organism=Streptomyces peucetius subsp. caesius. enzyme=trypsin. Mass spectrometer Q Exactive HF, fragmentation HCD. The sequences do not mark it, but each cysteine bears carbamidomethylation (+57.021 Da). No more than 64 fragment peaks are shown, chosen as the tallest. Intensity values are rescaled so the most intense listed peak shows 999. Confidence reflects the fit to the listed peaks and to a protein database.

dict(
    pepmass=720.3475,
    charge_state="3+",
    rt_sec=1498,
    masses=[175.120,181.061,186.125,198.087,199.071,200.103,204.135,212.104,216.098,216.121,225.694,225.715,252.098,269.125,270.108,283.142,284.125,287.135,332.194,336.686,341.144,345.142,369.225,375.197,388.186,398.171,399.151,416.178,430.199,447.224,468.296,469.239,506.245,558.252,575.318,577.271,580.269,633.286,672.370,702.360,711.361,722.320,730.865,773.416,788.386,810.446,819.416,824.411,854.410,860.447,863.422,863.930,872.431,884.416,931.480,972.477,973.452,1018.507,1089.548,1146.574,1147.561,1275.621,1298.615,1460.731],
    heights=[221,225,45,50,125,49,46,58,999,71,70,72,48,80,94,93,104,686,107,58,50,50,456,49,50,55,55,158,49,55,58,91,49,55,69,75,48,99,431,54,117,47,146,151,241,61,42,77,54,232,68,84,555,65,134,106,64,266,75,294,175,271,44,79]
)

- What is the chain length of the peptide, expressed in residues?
  Residues: 22.

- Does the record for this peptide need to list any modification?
  No, there is none to report.

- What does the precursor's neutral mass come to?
  2158.021 Da, the result of (m/z minus 1.00728) times 3.

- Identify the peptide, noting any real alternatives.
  {"SQAEPADGKEGASASTPSLAER": "very high"}

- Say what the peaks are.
  175.120 -> y1; 186.125 -> int GK; 198.087 -> b2-H2O; 199.071 -> b2-NH3; 200.103 -> int QA; 216.098 -> b2; 269.125 -> b3-H2O; 270.108 -> b3-NH3; 284.125 -> int PAD; 287.135 -> b3; 336.686 -> y6(2+); 341.144 -> int PADG; 345.142 -> int EGAS; 375.197 -> y3; 388.186 -> a4; 398.171 -> b4-H2O; 399.151 -> b4-NH3; 416.178 -> b4; 469.239 -> int PADGK; 575.318 -> y5; 672.370 -> y6; 702.360 -> y14(2+); 730.865 -> y15(2+); 773.416 -> y7; 788.386 -> y16(2+); 860.447 -> y8; 863.422 -> y18-H2O(2+); 863.930 -> y18-NH3(2+); 872.431 -> y18(2+); 884.416 -> b9; 931.480 -> y9; 972.477 -> y20(2+); 1018.507 -> y10; 1089.548 -> y11; 1146.574 -> y12; 1275.621 -> y13; 1460.731 -> y15

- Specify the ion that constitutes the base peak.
  That peak, m/z 216.098, is b2: the first 2 residues (SQ), charge 1+.

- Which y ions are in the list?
  y1, y3, y5, y6, y7, y8, y9, y10, y11, y12, y13, y14, y15, y16, y18 and y20.